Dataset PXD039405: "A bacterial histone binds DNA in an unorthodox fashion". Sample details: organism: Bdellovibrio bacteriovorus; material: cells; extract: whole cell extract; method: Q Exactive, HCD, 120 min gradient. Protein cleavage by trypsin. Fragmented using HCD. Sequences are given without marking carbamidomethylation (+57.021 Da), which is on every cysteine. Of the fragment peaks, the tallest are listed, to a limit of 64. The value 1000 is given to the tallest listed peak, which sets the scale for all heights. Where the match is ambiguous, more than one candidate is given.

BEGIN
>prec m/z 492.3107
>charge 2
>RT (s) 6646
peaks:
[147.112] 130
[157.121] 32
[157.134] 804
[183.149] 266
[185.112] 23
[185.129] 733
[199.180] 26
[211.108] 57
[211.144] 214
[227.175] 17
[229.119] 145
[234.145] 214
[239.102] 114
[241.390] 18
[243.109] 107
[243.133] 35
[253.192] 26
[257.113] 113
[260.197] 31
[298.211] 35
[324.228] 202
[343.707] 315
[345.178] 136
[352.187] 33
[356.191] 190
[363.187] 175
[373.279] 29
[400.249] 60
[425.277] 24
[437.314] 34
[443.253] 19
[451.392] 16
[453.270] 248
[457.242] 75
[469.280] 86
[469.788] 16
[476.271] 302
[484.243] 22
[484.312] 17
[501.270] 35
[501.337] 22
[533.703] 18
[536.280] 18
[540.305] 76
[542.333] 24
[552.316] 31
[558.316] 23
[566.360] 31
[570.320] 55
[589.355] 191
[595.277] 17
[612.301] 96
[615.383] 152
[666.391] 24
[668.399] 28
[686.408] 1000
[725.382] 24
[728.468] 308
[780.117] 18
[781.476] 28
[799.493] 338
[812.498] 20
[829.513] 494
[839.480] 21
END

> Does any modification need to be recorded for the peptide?
None.

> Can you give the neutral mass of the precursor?
Taking the proton mass 1.00728 off the m/z and then multiplying by 2 gives 982.607 Da.

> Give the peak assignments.
  147.112 y1 +K
  234.145 y2 +S
  363.187 y3 +E
  476.271 y4 +L
  589.355 y5 +I
  686.408 y6 +P
  343.707 y6(2+)
  799.493 y7 +L
  400.249 y7(2+)
  185.129 b2 +AI
  298.211 b3 +L
  345.178 y3-18
  668.399 y6-18
  781.476 y7-18
  157.134 a2
  183.149 LP-28 internal
  199.180 IL-28 internal
  211.144 LP internal
  227.175 IL internal
  243.133 LE internal
  324.228 ILP internal
  437.314 ILPI internal
  443.253 ILES internal
  453.270 PILE internal
  540.305 PILES internal

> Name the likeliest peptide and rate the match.
- AILPILESK (secure)